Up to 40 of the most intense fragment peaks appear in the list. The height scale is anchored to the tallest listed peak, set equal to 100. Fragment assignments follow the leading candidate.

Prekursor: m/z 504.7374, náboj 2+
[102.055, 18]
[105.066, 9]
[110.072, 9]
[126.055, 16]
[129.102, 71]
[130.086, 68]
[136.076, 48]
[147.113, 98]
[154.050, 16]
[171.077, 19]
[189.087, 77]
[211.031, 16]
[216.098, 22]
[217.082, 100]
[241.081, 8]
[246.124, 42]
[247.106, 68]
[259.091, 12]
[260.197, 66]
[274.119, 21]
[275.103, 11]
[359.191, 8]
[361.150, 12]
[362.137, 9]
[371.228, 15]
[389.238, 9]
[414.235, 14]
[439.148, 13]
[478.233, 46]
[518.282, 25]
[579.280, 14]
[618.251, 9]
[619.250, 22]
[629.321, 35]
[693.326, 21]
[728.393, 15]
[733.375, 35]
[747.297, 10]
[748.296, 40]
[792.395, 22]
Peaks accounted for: [(147.11, "y1+ +K"), (478.23, "y4+ +PM[Oxidation]S"), (579.28, "y5+ +T"), (693.33, "y6+ +N"), (792.40, "y7+ +V"), (217.08, "b2+ +SE"), (129.10, "y1-H2O+"), (130.09, "y1-NH3+"), (414.24, "y4-CH4SO+"), (629.32, "y6-CH4SO+"), (728.39, "y7-CH4SO+"), (189.09, "a2+"), (102.06, "immonium E")]
Best match: SEVNTPM[Oxidation]SK - confident
Modified residues: oxidation on M7
Formula: C40H69N11O17S
Theoretical neutral mass: 1007.4594 Da
Precursor mass error: +0.9 ppm
Cleavages seen: 5 of 8
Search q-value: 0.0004
Measured neutral mass: 1007.460 Da
Order taken from the database: S1-E2, P6-S8

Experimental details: The sample under study is from Bacillus subtilis subsp. subtilis str. 168. Recorded for this sample: strain: 168. Enzyme used for proteolysis: trypsin. MS/MS acquired on Q Exactive.